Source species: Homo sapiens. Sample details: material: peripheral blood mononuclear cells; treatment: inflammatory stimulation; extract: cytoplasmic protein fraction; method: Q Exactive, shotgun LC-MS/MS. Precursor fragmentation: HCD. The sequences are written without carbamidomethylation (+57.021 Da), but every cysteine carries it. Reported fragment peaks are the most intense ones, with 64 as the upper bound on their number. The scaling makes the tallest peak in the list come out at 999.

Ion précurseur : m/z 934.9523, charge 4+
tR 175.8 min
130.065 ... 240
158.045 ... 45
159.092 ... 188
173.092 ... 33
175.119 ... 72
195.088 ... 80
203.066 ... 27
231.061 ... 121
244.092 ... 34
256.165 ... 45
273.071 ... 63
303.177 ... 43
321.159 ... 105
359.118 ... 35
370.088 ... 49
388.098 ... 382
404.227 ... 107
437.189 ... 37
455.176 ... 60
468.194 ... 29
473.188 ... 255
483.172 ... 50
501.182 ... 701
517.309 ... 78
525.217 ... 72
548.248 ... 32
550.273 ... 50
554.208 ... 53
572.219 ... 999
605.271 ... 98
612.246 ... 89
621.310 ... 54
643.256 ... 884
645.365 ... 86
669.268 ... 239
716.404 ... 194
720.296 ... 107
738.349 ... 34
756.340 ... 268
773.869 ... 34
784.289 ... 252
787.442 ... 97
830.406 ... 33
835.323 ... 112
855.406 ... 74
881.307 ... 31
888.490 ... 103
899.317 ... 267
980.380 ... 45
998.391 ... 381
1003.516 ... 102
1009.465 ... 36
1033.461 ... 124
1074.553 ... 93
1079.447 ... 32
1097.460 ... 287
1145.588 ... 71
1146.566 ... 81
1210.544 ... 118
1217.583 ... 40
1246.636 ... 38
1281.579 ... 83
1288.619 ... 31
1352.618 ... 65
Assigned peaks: 175.119 = y1 +R; 303.177 = y2 +Q; 404.227 = y3 +T; 517.309 = y4 +I; 645.365 = y5 +Q; 716.404 = y6 +A; 787.442 = y7 +A; 888.490 = y8 +T; 1003.516 = y9 +D; 1074.553 = y10 +A; 1145.588 = y11 +A; 1246.636 = y12 +T; 195.088 = b2 +GH; 437.189 = b4 +NQ; 550.273 = b5 +L; 621.310 = b6 +A; 738.349 = b13^2; 773.869 = b14^2 +A; 830.406 = b15^2 +L; 1009.465 = b18^2 +NED; 159.092 = immonium W
Best candidate: GHNQLAYDGKDYIALNEDLSSWTAADTAAQITQR
Estimated confidence: 0.99
Mods: none
Error: +1.0 ppm